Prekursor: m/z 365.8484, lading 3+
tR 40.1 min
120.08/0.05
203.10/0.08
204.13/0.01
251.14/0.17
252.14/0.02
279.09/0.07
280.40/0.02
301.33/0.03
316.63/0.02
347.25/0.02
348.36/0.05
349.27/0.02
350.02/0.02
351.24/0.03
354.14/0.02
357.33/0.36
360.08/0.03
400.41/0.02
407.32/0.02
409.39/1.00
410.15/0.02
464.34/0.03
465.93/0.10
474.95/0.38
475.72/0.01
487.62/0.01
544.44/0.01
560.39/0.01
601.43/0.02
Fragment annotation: {"a2": 251.14, "b2": 279.09, "y5++": 301.33, "y3": 351.24, "prec-H2O+++": 360.08, "y7++": 409.39, "y4": 464.34, "y8-H2O++": 465.93, "y8++": 474.95}
Possible peptides:
1) FMSEHLFGK | 99%
Mods: none
Monoisotopic mass: 1094.5219 Da
Matched intensity: 69%
Bond coverage: 5 of 8
Observed mass: 1094.523 Da
Stretches of unproven order: S3-E4, F7-K9

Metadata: Digested with trypsin. Fragment spectra were generated by CID and measured on LTQ Orbitrap Velos. The fragment scans are low resolution (about ±0.5 m/z).